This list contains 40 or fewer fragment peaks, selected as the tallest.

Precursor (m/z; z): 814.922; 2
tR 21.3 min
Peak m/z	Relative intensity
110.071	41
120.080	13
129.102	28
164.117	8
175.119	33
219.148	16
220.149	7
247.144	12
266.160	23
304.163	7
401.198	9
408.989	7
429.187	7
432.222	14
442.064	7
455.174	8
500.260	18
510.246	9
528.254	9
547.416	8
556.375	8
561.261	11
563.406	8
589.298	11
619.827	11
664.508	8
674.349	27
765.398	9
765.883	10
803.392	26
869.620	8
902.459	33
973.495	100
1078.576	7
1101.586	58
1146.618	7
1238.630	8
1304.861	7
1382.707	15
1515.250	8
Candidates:
* VFGSHKAVEIEQER, 0.99
Modifications: none
Elemental formula: C71H113N21O23
Bonds covered: 12 of 13
Observed mass: 1627.829 Da
Order not fixed by the main ion series: Q12-E13
Peak labels: 110.071 = imm H | 120.080 = imm F | 175.119 = y1 | 219.148 = a2 | 247.144 = b2 | 266.160 = int(HK) | 304.163 = b3 | 429.187 = int(FGSH) | 432.222 = y3 | 500.260 = a5 | 510.246 = b5-H2O | 528.254 = b5 | 561.261 = y4 | 619.827 = y10(2+) | 674.349 = y5 | 765.398 = y13(2+) | 803.392 = y6 | 902.459 = y7 | 973.495 = y8 | 1101.586 = y9 | 1238.630 = y10 | 1382.707 = y12

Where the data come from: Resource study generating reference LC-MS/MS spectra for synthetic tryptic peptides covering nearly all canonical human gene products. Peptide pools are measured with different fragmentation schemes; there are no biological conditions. Experimental condition: run type: standard. Peptide fragmentation: HCD. These are synthetic peptides, not a digest.